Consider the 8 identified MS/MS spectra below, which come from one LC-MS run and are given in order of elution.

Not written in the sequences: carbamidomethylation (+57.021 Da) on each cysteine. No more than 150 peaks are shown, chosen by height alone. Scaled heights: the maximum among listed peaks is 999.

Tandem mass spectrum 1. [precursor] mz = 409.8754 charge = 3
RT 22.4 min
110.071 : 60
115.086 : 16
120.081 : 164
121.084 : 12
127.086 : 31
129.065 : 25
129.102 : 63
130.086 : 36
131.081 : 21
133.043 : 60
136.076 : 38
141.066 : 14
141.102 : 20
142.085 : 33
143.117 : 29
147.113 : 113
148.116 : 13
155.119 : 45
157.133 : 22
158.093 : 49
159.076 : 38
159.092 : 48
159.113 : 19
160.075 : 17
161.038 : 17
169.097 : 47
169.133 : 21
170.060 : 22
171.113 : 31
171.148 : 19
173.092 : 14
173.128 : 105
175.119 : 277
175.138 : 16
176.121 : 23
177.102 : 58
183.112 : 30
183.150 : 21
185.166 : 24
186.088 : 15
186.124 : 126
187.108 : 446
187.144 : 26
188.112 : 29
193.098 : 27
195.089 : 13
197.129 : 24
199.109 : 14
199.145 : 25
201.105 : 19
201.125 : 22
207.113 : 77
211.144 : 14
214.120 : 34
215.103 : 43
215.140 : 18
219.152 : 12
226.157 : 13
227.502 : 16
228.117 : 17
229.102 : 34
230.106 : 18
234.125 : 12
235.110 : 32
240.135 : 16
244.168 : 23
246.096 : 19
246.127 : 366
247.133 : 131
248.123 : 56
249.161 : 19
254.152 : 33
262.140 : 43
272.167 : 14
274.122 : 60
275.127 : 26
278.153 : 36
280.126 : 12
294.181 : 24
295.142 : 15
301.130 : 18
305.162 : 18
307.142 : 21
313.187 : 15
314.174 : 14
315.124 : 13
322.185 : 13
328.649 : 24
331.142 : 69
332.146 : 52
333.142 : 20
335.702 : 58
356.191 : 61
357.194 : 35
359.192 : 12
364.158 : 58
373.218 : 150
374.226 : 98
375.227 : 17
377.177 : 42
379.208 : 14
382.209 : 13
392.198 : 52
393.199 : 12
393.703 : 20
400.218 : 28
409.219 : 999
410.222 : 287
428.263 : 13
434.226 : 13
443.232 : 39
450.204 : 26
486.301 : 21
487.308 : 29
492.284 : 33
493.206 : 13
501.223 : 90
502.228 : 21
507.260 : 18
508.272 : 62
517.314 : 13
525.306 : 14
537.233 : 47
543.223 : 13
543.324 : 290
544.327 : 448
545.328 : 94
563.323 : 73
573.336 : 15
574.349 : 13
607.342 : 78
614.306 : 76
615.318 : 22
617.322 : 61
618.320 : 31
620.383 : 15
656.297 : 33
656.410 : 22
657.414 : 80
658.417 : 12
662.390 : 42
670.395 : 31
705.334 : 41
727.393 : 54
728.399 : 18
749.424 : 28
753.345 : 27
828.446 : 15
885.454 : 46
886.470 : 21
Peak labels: 110.071 (imm(H)), 129.102 (y1-H2O), 130.086 (y1-NH3), 133.043 (imm(C(cam))), 147.113 (y1), 148.116 (y1 M+1), 187.108 (a2), 188.112 (a2 M+1), 215.103 (b2), 307.142 (y2), 364.158 (y3), 434.226 (y8-H2O 2+), 443.232 (y8 2+), 501.223 (b6), 502.228 (b6 M+1), 507.260 (y10 2+), 614.306 (b7), 727.393 (b8), 728.399 (b8 M+1), 828.446 (y7), 885.454 (y8)
Likeliest peptide: DVGAGTLLHGCK
Reliability: confident
Another precursor seems to contribute: CLGIPTR, charge 2, m/z 408.72; its peaks: 175.119 (y1), 274.122 (b2), 331.142 (b3), 373.218 (y3), 486.301 (y4), 543.324 (y5)

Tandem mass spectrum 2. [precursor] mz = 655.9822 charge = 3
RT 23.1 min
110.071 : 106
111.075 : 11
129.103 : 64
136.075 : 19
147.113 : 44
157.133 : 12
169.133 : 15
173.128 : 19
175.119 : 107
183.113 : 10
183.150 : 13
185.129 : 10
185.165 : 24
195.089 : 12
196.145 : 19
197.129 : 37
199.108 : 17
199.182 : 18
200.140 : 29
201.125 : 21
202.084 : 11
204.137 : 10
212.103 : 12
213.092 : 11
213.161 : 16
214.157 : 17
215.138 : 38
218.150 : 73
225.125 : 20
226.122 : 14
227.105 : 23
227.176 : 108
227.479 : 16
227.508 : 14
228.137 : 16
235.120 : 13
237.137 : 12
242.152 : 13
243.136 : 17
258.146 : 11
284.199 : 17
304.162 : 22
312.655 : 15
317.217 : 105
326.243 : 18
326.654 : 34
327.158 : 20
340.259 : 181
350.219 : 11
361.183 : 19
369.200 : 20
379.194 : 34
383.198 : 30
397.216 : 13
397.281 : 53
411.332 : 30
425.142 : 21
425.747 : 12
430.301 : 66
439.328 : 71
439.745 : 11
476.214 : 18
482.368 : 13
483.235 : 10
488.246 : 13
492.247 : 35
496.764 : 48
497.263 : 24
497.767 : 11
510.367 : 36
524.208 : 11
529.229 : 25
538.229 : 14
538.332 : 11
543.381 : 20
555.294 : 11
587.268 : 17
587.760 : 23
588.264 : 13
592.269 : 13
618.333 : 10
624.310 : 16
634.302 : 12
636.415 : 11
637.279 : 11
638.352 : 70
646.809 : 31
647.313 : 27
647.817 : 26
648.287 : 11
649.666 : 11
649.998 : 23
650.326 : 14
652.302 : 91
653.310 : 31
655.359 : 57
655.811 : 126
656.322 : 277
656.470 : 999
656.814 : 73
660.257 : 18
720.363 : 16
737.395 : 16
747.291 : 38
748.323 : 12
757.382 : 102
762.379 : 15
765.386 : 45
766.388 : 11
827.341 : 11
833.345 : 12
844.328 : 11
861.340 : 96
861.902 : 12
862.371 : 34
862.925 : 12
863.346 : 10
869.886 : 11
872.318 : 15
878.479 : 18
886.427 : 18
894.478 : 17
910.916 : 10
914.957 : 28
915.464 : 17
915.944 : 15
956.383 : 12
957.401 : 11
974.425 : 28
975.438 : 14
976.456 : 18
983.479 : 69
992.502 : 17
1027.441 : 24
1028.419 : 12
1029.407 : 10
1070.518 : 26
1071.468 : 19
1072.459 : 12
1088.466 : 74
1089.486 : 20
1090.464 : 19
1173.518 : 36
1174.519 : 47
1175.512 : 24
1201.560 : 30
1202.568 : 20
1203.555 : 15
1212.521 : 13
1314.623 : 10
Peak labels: 110.071 (imm(H)), 111.075 (imm(H) M+1), 175.119 (y1), 326.654 (b6 2+), 327.158 (b6 2+ M+1), 369.200 (y3), 383.198 (b7 2+), 425.142 (DDGH internal), 439.745 (b8 2+), 488.246 (b9-NH3 2+), 496.764 (b9 2+), 497.263 (b9 2+ M+1), 497.767 (b9 2+ M+2), 529.229 (y4), 592.269 (y10-H2O 2+), 624.310 (a6), 634.302 (b6-H2O), 652.302 (b6), 653.310 (b6 M+1), 660.257 (y5), 737.395 (a7), 747.291 (y6), 765.386 (b7), 766.388 (b7 M+1), 844.328 (y7-NH3), 861.340 (y7), 869.886 (y15 2+), 878.479 (b8), 910.916 (y16-NH3 2+), 957.401 (y8-NH3), 974.425 (y8), 992.502 (b9), 1088.466 (y9), 1201.560 (y10), 1202.568 (y10 M+1), 1314.623 (y11)
Likeliest peptide: KVDDGHIININSMCGHR
Reliability: confident

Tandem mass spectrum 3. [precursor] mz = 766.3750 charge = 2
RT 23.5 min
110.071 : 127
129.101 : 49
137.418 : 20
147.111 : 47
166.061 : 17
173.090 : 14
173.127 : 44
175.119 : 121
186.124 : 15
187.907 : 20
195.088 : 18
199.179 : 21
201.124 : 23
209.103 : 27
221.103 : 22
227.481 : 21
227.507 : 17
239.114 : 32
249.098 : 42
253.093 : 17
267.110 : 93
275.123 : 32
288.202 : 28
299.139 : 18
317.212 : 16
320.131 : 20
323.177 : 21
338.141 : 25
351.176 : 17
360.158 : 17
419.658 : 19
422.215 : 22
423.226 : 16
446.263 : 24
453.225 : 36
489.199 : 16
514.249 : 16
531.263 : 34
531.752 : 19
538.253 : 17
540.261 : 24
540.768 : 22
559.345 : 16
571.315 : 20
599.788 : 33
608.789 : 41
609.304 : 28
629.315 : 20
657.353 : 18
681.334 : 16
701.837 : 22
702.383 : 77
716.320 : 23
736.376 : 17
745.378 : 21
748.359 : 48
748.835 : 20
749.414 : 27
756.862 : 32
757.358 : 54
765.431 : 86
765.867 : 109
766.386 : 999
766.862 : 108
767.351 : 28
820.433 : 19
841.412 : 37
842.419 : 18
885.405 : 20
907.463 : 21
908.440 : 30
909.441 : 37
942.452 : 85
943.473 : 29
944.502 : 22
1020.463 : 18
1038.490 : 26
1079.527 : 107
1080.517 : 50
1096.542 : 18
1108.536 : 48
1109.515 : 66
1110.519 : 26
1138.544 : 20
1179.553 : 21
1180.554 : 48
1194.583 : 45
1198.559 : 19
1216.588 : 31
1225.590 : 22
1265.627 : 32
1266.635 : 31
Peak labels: 110.071 (imm(H)), 129.101 (y1-H2O), 147.111 (y1), 239.114 (a2), 249.098 (b2-H2O), 267.110 (b2), 317.212 (y3), 320.131 (b3-H2O), 338.141 (b3), 446.263 (y4), 559.345 (y5), 701.837 (y12 2+), 757.358 (precursor-H2O 2+), 944.502 (y8), 1194.583 (y10), 1265.627 (y11), 1266.635 (y11 M+1)
Likeliest peptide: EHASYEQQLEAVK
Reliability: confident

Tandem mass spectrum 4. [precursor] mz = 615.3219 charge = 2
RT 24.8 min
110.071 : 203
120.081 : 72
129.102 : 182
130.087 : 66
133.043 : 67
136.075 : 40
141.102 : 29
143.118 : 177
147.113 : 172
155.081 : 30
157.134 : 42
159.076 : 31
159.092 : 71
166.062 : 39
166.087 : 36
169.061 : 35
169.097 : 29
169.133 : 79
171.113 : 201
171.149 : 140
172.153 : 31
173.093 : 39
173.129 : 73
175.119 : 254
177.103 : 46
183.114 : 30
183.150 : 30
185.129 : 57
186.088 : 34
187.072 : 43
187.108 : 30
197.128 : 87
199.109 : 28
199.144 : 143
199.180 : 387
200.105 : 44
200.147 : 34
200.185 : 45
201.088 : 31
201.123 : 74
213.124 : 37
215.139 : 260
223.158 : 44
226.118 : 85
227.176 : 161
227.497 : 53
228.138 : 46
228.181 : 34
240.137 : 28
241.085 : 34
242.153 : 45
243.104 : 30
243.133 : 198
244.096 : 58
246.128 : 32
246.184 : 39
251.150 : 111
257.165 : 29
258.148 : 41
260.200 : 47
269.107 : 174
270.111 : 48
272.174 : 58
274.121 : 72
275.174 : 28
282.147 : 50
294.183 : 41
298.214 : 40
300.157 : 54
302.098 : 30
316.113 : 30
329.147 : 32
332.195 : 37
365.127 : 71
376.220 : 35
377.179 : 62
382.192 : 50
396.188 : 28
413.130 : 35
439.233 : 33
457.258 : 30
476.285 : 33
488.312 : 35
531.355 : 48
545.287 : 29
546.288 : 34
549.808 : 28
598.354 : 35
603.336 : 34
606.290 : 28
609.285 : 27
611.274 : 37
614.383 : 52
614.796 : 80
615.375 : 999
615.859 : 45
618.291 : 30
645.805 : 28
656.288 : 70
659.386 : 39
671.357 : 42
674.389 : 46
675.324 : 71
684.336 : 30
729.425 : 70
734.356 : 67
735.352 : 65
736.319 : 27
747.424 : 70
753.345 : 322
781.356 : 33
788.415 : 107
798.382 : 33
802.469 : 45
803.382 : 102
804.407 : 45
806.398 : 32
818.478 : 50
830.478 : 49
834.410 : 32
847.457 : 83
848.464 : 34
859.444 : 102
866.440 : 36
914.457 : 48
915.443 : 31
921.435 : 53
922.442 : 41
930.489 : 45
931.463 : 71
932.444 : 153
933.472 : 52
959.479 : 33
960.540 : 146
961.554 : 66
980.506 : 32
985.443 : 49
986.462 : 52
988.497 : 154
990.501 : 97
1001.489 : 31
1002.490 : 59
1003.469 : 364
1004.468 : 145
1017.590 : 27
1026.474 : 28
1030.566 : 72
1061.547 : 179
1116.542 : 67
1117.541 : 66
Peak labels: 175.119 (y1), 199.180 (a2), 200.185 (a2 M+1), 227.176 (b2), 228.181 (b2 M+1), 298.214 (b3), 329.147 (AEQ internal), 546.288 (y4), 675.324 (y5), 803.382 (y6), 932.444 (y7), 985.443 (y8-H2O), 986.462 (y8-NH3), 1003.469 (y8), 1004.468 (y8 M+1), 1116.542 (y9), 1117.541 (y9 M+1)
Likeliest peptide: LLAEQEELER
Reliability: confident

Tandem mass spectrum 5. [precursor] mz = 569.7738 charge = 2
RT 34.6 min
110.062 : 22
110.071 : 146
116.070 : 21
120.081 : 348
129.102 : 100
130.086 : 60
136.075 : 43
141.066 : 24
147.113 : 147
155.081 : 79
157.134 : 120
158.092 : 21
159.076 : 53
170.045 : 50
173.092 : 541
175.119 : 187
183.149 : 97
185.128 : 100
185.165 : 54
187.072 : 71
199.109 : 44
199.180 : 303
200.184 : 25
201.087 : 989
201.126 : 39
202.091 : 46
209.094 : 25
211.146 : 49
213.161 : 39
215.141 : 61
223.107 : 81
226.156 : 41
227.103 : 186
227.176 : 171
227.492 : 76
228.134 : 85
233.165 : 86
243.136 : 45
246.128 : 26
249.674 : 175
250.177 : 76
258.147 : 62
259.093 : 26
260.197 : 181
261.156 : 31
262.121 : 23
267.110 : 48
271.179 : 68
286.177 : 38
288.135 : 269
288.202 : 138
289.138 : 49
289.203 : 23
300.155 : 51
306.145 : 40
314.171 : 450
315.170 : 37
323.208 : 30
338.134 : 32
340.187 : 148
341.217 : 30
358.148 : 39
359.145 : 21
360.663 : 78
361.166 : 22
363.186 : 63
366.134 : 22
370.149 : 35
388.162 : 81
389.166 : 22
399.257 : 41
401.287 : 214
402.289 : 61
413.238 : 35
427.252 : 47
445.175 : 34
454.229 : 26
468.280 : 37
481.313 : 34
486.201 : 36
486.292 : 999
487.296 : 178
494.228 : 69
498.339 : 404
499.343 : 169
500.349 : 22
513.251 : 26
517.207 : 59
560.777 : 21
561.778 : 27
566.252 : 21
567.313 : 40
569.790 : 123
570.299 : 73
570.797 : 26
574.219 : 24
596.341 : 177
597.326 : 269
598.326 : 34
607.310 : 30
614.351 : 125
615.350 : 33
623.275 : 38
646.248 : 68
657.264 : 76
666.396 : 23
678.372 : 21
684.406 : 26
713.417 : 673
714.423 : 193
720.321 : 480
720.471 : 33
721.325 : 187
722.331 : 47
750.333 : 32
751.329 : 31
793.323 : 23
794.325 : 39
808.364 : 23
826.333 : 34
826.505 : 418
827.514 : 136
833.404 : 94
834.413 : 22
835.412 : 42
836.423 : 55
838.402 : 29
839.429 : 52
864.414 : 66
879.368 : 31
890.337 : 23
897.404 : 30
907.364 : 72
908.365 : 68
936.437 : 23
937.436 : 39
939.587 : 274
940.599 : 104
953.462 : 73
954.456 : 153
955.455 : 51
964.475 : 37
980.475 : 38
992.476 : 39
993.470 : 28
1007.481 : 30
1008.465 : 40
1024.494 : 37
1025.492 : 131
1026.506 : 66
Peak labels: 120.081 (imm(F)), 129.102 (y1-H2O), 130.086 (y1-NH3), 141.066 (b2-H2O), 147.113 (y1), 159.076 (b2), 258.147 (y2-H2O), 288.135 (b3-H2O), 289.138 (b3-H2O M+1), 306.145 (b3), 360.663 (y6 2+), 361.166 (y6 2+ M+1), 363.186 (y3), 494.228 (y4), 560.777 (precursor-H2O 2+), 623.275 (y5), 720.321 (y6), 721.325 (y6 M+1), 722.331 (y6 M+2), 833.404 (y7), 834.413 (y7 M+1), 980.475 (y8)
Likeliest peptide: GTFLPEMSEK
Reliability: probable
Another precursor seems to contribute: AELIVQPELK, charge 2, m/z 570.33; its peaks: 201.087 (b2), 260.197 (y2), 314.171 (b3), 427.252 (b4), 486.292 (y4), 614.351 (y5), 713.417 (y6), 826.505 (y7), 939.587 (y8)

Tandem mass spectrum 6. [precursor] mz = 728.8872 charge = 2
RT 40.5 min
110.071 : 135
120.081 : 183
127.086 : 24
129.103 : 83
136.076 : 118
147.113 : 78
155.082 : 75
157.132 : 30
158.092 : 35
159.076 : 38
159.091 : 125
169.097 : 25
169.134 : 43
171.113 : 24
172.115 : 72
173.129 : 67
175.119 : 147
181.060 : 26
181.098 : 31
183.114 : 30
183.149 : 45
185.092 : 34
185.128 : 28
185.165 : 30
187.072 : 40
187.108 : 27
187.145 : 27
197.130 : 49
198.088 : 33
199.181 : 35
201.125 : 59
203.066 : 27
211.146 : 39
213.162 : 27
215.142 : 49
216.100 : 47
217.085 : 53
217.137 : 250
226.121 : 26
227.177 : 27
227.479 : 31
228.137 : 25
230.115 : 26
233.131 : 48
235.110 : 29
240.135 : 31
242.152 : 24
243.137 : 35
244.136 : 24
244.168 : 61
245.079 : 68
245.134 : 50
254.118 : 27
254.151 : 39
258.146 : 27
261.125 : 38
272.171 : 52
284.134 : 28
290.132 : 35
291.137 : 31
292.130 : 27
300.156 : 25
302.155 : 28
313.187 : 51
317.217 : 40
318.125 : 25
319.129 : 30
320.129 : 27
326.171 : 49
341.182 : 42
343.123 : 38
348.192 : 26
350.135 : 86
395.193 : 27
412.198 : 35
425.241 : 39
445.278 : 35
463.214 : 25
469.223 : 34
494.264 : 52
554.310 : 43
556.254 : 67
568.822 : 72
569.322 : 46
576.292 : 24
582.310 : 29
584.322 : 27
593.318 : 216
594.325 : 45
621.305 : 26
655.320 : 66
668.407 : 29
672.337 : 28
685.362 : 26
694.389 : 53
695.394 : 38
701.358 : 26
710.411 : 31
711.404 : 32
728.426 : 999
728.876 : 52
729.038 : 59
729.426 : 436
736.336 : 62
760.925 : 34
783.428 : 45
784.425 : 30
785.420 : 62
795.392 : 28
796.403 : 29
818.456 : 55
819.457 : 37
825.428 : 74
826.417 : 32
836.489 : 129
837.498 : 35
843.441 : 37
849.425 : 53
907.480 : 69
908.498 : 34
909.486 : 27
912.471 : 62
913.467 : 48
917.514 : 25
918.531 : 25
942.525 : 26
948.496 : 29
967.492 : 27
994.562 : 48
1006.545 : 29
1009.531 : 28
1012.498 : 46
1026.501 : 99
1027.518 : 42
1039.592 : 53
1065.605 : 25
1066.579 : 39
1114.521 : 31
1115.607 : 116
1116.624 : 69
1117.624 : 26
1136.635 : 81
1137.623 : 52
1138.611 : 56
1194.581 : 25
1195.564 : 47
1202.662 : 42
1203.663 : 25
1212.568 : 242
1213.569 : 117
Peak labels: 120.081 (imm(F)), 129.103 (y1-H2O), 147.113 (y1), 203.066 (b2), 244.168 (y2), 350.135 (b3), 463.214 (b4), 554.310 (y5-NH3), 668.407 (y6), 685.362 (y13 2+), 836.489 (y8), 837.498 (y8 M+1), 994.562 (y10), 1114.521 (b11)
Likeliest peptide: SDFLSAPAPEVVPK
Reliability: probable

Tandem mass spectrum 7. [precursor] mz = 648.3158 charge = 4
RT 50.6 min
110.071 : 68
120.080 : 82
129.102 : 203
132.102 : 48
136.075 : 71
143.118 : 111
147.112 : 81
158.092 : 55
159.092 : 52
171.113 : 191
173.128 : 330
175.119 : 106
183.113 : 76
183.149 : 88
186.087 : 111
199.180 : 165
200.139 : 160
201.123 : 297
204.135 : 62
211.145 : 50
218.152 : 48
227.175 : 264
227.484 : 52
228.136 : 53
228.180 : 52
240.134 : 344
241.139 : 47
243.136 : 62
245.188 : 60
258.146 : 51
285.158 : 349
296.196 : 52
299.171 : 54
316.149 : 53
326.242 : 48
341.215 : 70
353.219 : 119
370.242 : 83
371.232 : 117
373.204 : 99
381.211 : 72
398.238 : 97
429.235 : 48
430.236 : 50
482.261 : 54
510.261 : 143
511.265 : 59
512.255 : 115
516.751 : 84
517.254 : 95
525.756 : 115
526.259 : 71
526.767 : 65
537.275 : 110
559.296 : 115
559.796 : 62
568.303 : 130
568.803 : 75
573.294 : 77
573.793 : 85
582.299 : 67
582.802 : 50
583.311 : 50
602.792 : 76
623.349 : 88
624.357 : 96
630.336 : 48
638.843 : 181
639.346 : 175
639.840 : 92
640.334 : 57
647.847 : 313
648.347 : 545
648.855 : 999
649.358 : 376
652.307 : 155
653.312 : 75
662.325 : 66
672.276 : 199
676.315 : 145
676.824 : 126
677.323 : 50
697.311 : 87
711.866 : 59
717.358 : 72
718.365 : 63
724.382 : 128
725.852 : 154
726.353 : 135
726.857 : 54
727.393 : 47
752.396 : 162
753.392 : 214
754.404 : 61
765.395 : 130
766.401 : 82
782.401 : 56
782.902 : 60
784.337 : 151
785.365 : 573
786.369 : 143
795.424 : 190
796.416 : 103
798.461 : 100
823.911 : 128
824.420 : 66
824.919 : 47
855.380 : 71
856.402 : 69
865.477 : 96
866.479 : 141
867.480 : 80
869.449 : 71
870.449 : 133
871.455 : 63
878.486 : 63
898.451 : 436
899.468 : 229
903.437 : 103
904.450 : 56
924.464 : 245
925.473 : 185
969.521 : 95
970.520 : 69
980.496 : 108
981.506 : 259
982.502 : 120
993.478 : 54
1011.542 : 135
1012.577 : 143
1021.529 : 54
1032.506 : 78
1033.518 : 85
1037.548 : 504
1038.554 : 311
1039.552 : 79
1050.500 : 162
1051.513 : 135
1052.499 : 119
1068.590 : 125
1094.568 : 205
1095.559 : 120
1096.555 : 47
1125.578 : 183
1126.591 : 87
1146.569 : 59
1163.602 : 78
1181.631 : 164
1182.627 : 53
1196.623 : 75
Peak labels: 110.071 (imm(H)), 120.080 (imm(F)), 158.092 (y1-NH3), 175.119 (y1), 537.275 (y4), 602.792 (b11 2+), 676.315 (b12 2+), 697.311 (y5), 725.852 (b13 2+), 726.353 (b13 2+ M+1), 726.857 (b13 2+ M+2), 782.401 (b14 2+), 782.902 (b14 2+ M+1), 784.337 (y6), 823.911 (b15-H2O 2+), 824.420 (b15-H2O 2+ M+1), 824.919 (b15-H2O 2+ M+2), 855.380 (y7), 856.402 (b8), 924.464 (y16 2+), 993.478 (b9)
Likeliest peptide: HFCGGALIHPNFVLTAASCFQSR
Reliability: probable
Another precursor seems to contribute: LSLDIEIATYR, charge 2, m/z 647.35; its peaks: 201.123 (b2), 429.235 (b4), 623.349 (y5), 752.396 (y6), 865.477 (y7)

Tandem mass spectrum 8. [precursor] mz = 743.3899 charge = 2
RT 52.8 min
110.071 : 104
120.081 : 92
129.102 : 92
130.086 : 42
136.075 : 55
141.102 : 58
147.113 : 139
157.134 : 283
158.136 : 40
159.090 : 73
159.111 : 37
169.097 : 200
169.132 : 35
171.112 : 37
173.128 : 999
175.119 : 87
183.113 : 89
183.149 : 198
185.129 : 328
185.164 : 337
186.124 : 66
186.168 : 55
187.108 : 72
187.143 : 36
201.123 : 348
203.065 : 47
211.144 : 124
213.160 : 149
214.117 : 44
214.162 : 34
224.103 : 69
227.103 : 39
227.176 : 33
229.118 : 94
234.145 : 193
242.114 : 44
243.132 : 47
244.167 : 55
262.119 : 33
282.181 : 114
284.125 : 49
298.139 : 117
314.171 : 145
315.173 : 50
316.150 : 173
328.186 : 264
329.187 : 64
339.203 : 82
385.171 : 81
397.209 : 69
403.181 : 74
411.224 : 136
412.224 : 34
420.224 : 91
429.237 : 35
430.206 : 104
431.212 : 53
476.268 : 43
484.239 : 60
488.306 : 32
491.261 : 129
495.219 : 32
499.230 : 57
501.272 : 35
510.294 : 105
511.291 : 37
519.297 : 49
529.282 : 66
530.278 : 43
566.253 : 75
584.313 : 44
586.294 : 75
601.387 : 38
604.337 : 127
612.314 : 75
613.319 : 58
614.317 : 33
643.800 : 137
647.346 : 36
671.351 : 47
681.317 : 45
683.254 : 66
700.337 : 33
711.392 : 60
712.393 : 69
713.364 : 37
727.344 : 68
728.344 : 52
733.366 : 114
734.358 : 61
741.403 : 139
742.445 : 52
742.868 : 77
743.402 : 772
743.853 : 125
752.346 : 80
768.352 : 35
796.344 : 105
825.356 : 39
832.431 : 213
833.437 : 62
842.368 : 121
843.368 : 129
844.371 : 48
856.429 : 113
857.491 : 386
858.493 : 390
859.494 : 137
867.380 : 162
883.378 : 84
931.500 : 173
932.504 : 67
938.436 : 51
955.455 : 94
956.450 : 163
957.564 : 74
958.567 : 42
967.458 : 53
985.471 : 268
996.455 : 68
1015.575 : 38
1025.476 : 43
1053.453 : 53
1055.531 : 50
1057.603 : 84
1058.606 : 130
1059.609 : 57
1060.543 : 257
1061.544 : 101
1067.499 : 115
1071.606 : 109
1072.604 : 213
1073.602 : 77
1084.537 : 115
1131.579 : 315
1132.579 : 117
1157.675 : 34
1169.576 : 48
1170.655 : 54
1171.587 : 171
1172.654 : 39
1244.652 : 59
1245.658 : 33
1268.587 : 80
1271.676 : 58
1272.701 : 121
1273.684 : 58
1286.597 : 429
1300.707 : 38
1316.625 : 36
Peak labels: 175.119 (y1), 214.117 (a3), 224.103 (b3-H2O), 242.114 (b3), 476.268 (y4), 671.351 (y12 2+), 733.366 (y6), 832.431 (y7), 833.437 (y7 M+1), 931.500 (y8), 932.504 (y8 M+1), 1060.543 (y9), 1061.544 (y9 M+1), 1131.579 (y10), 1132.579 (y10 M+1), 1244.652 (y11), 1245.658 (y11 M+1)
Likeliest peptide: GSPLAEVVEQGIMR
Reliability: probable

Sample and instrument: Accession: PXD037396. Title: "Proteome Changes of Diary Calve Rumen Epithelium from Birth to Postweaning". The sample under study is from Bos taurus. The proteins had been digested by trypsin. Instrument = Q Exactive HF; fragmentation = HCD.